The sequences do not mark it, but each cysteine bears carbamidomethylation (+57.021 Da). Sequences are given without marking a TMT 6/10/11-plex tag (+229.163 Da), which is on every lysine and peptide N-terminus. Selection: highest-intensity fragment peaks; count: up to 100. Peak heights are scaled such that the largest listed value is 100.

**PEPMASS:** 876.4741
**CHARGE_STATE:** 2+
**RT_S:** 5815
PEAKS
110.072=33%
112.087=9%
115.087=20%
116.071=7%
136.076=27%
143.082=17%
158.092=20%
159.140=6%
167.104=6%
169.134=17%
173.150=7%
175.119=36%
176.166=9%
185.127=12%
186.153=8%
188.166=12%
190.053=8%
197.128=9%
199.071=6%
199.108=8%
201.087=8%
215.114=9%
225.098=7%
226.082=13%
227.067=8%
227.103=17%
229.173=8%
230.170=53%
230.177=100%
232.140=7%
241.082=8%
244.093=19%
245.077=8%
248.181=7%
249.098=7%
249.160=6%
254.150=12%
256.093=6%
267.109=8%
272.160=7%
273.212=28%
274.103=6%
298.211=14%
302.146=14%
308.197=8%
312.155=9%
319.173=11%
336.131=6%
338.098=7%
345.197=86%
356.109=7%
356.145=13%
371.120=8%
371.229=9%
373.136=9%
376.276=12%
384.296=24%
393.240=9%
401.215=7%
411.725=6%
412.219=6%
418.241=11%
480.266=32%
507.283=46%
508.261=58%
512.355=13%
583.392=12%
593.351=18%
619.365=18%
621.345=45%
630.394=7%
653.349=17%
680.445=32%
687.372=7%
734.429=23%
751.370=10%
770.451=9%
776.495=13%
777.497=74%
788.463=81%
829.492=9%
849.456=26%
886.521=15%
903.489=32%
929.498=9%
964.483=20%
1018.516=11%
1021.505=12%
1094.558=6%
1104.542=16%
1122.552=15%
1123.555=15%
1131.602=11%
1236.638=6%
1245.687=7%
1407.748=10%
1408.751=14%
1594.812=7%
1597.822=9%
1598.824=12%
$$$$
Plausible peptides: {"DYLLDDGTLVVSGR": 0.99}
Theoretical neutral mass: 1750.9304 Da
Precursor error: +1.8 ppm
Cleavages seen: 12 of 13
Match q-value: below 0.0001
Protein match: Translation initiation factor eIF2 assembly protein (CDC123, O75794)
Neutral mass: 1750.934 Da
Residues the ladder does not order: L9-V10
Peaks accounted for: 175.119 y1 | 232.140 y2 | 319.173 y3 | 418.241 y4 | 630.394 y6 | 788.463 y8 | 903.489 y9 | 1018.516 y10 | 1131.602 y11 | 1407.748 y13 | 345.197 b1 | 508.261 b2 | 621.345 b3 | 734.429 b4 | 849.456 b5 | 964.483 b6 | 1021.505 b7 | 1122.552 b8 | 158.092 y1-NH3 | 215.114 y2-NH3 | 302.146 y3-NH3 | 401.215 y4-NH3 | 770.451 y8-H2O | 1104.542 b8-H2O | 480.266 a2 | 593.351 a3 | 1094.558 a8 | 254.150 internal-GTL-H2O | 256.093 internal-DGT-H2O | 272.160 internal-GTL | 274.103 internal-DGT | 371.229 internal-GTLV | 112.087 imm. R-NH3 | 136.076 imm. Y | 230.170 whole tag | 1123.555 b8 13C | 1408.751 y13 13C

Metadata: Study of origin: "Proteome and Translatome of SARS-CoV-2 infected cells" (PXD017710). The sample originates from Homo sapiens. Sample details: run type: fraction series; material: cells; fraction: 2. Protein digestion was performed with trypsin. These are HCD spectra acquired on Q Exactive HF.